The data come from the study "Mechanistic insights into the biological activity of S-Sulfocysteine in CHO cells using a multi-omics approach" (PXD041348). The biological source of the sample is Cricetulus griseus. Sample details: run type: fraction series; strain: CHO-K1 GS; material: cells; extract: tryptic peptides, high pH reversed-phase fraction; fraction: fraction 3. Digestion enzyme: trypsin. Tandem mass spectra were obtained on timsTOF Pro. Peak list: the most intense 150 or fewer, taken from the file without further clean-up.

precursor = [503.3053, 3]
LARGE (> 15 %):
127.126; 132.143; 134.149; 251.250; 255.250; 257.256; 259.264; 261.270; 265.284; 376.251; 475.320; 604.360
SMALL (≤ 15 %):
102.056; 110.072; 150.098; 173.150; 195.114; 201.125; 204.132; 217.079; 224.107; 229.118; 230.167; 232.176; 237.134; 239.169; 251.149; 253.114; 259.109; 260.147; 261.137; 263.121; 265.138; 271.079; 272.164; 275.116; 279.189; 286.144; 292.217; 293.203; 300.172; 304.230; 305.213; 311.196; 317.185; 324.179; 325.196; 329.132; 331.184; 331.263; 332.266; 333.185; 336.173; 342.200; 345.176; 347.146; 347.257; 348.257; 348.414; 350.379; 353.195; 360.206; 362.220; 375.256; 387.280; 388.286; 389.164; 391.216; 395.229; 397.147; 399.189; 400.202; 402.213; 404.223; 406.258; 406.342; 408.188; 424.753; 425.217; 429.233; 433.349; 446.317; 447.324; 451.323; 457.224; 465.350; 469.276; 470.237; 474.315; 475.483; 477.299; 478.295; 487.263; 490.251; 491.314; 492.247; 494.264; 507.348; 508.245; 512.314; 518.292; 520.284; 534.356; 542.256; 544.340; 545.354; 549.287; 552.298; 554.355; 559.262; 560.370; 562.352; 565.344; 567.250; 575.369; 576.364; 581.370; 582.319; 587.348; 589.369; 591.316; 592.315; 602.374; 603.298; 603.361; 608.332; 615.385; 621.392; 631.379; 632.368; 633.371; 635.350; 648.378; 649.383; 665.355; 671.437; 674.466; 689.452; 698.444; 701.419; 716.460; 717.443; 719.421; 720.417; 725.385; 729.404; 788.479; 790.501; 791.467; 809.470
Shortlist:
- [TMTpro]-AVELAAN[Ammonia-loss]TK[TMTpro] 75%
Observed mass: 1506.894 Da
Labelled peaks: 451.323: y1 +K[TMTpro], 649.383: y3 +N[Ammonia-loss]T, 325.196: y3^2+, 720.417: y4 +A, 791.467: y5 +A, 376.251: b1 +[TMTpro]-A, 475.320: b2 +V, 604.360: b3 +E, 717.443: b4 +L, 788.479: b5 +A, 534.356: y2-H2O, 631.379: y3-H2O, 632.368: y3-NH3, 348.257: a1, 447.324: a2, 576.364: a3, 689.452: a4, 342.200: internal VEL, 102.056: imm E, 305.213: tag ion, 127.126: reporter, 132.143: reporter, 134.149: reporter, 633.371: y3-NH3 M+1